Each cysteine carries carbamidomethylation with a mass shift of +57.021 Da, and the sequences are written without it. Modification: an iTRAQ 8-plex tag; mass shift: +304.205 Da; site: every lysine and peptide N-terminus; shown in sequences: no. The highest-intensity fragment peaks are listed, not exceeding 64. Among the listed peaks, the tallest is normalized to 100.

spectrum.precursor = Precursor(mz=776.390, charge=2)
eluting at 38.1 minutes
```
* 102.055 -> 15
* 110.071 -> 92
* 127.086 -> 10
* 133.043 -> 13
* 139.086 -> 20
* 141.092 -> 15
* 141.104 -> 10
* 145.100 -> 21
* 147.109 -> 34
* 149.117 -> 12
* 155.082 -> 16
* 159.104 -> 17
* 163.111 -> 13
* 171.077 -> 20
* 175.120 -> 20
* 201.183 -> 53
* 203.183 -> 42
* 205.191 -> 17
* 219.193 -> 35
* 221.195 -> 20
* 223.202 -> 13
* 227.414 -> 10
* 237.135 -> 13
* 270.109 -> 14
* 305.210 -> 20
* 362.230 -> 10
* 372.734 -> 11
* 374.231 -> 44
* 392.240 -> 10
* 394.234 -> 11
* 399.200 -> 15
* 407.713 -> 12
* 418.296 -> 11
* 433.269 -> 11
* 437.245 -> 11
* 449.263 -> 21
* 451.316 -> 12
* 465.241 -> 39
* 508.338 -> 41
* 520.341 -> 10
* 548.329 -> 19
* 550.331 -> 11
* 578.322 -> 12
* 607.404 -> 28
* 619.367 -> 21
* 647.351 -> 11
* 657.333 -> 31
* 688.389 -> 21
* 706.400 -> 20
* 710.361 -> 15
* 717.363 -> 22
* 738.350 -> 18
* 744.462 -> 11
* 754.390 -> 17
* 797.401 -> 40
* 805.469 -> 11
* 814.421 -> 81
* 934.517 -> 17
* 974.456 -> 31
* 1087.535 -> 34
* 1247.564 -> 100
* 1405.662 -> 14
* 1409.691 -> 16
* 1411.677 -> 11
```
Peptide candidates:
1. CLCPPGFSGPR - good
Molecular formula: C60[13C]7H106N19[15N]O18S2 | Theoretical neutral mass: 1550.7641 Da | Matched intensity: 27% | Cleavages seen: 5 of 10 | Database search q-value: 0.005 | Neutral mass: 1550.765 Da
Peak labels:
  175.120 y1
  717.363 y7
  814.421 y8
  407.713 y8²⁺
  974.456 y9
  1087.535 y10
  465.241 b1
  578.322 b2
  738.350 b3
  399.200 y4-NH3
  797.401 y8-NH3
  437.245 a1
  550.331 a2
  710.361 a3
  133.043 imm. C(cam)
  305.210 cleaved tag

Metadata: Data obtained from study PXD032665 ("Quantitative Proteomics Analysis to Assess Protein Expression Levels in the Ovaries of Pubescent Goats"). Derived from Capra hircus. Conditions of this sample: strain: Anhui white goat; material: ovary; itraq mix: prepubertal and pubertal ovaries. Digestion protease: trypsin. Measured on Q Exactive HF.